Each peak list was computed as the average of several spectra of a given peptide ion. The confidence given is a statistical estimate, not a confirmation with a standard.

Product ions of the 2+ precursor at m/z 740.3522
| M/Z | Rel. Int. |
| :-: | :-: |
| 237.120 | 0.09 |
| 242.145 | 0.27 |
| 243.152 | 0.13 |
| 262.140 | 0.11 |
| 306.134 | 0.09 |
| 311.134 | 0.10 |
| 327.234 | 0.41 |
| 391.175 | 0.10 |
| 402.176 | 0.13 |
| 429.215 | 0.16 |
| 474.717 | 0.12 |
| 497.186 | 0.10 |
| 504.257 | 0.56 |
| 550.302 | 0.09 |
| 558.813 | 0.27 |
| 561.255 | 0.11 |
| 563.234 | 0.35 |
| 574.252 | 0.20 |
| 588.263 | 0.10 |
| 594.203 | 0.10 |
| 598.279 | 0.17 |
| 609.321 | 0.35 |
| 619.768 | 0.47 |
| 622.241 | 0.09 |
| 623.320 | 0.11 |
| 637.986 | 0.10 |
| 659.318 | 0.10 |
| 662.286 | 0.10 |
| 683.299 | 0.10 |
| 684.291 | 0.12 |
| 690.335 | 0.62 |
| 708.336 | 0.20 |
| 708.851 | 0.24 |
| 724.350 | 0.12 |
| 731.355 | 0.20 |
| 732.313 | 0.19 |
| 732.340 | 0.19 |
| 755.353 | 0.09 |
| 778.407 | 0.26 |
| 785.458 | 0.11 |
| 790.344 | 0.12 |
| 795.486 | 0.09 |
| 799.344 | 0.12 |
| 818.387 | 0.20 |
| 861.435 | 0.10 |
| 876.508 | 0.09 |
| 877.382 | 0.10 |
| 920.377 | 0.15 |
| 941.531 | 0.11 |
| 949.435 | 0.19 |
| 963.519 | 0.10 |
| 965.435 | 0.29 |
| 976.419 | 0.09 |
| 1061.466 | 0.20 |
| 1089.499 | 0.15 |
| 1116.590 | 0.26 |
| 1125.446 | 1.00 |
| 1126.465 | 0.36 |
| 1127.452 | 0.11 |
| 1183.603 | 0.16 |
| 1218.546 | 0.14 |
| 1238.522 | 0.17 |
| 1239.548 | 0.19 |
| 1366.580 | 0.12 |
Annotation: b3 (242.15), y3 (391.18), GALC[+57.0215] internal (402.18), y4 (504.26), y8²⁺ (563.23), y9²⁺ (619.77), b6 (662.29), y5 (690.34), precursor-CH4SO²⁺ (708.34), b7 (790.34), y6 (818.39), y7 (965.44), b8 (976.42), y8-CH4SO (1061.47), b9 (1089.50), y8 (1125.45), y8 13C (1126.47), y8 13C2 (1127.45), b10 (1218.55), y9 (1238.52), y11 (1366.58)
Candidates, best first: {"LGALC[+57.0215]M[+15.9949]QWLEDK": "confident, 99%"}
Formula: C64H102N16O20S2 | Monoisotopic mass: 1478.6898 Da | Matched intensity: 47% | Residues whose order the peaks leave open: G2-A3, D11-K12

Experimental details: Sample from Zea mays. Note that fragmentation was by CID.